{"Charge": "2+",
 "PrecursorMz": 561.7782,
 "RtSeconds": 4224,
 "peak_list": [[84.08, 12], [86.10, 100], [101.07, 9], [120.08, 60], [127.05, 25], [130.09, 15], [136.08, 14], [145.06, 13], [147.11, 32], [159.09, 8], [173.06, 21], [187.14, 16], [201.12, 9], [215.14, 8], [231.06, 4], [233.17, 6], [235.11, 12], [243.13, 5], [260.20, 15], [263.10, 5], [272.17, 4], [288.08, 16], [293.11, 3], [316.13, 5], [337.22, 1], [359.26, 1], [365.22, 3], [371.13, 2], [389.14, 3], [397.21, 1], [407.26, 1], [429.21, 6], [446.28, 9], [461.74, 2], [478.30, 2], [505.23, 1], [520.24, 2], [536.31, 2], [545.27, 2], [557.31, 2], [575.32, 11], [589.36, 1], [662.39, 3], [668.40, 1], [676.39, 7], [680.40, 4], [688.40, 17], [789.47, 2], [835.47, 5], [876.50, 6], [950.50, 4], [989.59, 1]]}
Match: GDDFLEWIK (very strong)
PTMs: none
Elemental formula: C53H75N11O16
Calculated monoisotopic mass: 1121.5393 Da
Mass error: +2.2 ppm
Explained intensity: 74%
Bond coverage: 7 of 8
Neutral mass: 1121.542 Da
Order not shown by the fragments: G1-D2
Peaks accounted for:
147.11 → y1
260.20 → y2
446.28 → y3
575.32 → y4
688.40 → y5
835.47 → y6
950.50 → y7
173.06 → b2
288.08 → b3
130.09 → y1-NH3
557.31 → y4-H2O
145.06 → a2
215.14 → int. LE-CO
231.06 → int. DD
235.11 → int. DF-CO
243.13 → int. LE
263.10 → int. DF
316.13 → int. EW
429.21 → int. LEW
505.23 → int. DFLE
84.08 → K-NH3 immonium
86.10 → L/I immonium
120.08 → F immonium
159.09 → W immonium

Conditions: Digestion of the proteins employed trypsin. Mass spectrometer used: Q Exactive HF.